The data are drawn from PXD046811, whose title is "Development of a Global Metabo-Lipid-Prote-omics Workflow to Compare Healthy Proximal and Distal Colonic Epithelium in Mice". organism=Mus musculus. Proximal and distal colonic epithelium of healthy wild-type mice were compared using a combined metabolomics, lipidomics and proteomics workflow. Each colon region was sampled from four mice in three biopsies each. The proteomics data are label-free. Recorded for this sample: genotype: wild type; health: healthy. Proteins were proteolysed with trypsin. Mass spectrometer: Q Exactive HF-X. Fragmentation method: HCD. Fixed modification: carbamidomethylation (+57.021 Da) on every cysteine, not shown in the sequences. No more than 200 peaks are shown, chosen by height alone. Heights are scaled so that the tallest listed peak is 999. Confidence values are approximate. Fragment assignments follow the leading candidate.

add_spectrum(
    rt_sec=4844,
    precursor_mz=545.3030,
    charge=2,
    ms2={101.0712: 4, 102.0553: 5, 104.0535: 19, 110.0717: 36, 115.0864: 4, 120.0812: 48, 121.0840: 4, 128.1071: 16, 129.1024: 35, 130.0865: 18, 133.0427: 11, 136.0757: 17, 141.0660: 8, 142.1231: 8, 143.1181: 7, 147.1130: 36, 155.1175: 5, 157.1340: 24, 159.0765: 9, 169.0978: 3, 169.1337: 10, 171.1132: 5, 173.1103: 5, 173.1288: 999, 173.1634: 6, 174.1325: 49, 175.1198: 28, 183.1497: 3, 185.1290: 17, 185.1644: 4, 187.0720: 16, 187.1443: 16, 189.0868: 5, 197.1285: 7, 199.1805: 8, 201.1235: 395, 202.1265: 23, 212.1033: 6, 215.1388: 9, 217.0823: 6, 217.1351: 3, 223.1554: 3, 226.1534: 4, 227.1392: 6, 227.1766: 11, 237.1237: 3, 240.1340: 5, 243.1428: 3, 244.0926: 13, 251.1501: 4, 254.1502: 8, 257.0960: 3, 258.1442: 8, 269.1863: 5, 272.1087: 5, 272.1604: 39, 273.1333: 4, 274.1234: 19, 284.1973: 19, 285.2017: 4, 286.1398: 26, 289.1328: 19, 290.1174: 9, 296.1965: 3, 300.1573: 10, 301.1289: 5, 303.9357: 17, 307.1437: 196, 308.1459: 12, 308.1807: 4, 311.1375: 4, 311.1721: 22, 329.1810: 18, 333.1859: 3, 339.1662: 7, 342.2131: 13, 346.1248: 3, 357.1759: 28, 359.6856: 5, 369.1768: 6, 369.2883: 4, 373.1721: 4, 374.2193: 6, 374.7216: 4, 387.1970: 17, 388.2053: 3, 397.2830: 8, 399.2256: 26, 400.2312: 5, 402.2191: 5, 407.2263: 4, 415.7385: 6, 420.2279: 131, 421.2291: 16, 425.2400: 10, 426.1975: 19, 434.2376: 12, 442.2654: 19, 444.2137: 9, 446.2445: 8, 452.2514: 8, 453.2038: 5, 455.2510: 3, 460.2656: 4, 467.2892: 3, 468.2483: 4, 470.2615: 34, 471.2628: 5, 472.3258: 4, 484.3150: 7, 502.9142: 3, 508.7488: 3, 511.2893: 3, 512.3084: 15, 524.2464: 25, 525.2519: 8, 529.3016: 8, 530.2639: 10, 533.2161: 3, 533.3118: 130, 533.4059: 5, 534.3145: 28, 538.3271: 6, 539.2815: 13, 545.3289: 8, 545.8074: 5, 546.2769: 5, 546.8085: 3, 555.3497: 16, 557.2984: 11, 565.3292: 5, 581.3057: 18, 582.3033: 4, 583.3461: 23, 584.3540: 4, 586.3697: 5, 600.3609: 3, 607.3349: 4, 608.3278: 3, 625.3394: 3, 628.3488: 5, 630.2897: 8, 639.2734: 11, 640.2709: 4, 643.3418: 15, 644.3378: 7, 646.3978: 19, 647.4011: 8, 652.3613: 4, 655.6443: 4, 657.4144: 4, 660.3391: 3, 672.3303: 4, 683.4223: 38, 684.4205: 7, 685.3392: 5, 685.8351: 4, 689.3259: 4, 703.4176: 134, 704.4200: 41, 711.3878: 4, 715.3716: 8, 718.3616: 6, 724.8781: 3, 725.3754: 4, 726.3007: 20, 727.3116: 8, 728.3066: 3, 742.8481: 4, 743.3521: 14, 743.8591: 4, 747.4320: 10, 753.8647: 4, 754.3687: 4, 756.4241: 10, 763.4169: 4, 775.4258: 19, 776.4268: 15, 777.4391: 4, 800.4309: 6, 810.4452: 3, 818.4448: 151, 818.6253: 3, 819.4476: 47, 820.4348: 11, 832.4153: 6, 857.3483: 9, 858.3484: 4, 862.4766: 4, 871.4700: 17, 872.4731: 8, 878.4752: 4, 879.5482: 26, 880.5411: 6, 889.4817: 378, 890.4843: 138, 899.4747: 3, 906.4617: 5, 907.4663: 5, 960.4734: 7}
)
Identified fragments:
m/z 173.1288: a_2
m/z 201.1235: b_2
m/z 889.4817: y_8
m/z 307.1437: y_2
m/z 818.4448: y_7
m/z 890.4843: y_8 13C
m/z 703.4176: y_6
m/z 420.2279: y_3
m/z 533.3118: y_4
m/z 174.1325: a_2 13C
m/z 819.4476: y_7 13C
m/z 704.4200: y_6 13C
m/z 272.1604: b_3
m/z 147.1130: y_1
m/z 129.1024: y_1-H2O
m/z 357.1759: LADG internal
m/z 534.3145: y_4 13C
m/z 399.2256: DGIL internal
m/z 286.1398: DGI internal
m/z 157.1340: LA-CO internal
m/z 202.1265: b_2 13C
m/z 289.1328: y_2-H2O
m/z 426.1975: b_5-H2O
m/z 284.1973: GIL internal
m/z 274.1234: LC internal
m/z 646.3978: y_5
m/z 130.0865: y_1-NH3
m/z 185.1290: LA internal
m/z 871.4700: y_8-H2O
m/z 187.0720: AD internal
m/z 421.2291: y_3 13C
m/z 244.0926: ADG internal
m/z 539.2815: b_6-H2O
m/z 308.1459: y_2 13C
m/z 557.2984: b_6
m/z 133.0427: C(cam) immonium
m/z 227.1766: IL internal
m/z 300.1573: LAD internal
m/z 444.2137: b_5
m/z 159.0765: AD-CO internal
m/z 290.1174: y_2-NH3
m/z 199.1805: IL-CO internal
m/z 872.4731: y_8-H2O 13C
m/z 647.4011: y_5 13C
m/z 254.1502: b_3-H2O
m/z 397.2830: GILL internal
m/z 529.3016: a_6
m/z 143.1181: GI-CO internal
m/z 800.4309: y_7-H2O
m/z 369.1768: b_4-H2O
m/z 400.2312: DGIL internal 13C
m/z 171.1132: GI internal
m/z 402.2191: y_3-H2O
m/z 652.3613: b_7-H2O
m/z 285.2017: GIL internal 13C
Candidates: {"SLADGILLCK": "confident"}
Mods: only the fixed ones
Precursor error: +1.3 ppm
Intensity explained: 74%
Backbone bonds with an ion: 8 of 9
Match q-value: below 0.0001
Observed mass: 1088.591 Da
Likely also present: TKDGQILPVPNVVVR, 3+, precursor 545.66. Ions: y_1 175.1198, y_4 472.3258, y_5 586.3697, b_6 643.3418, y_6 683.4223, b_7 756.4241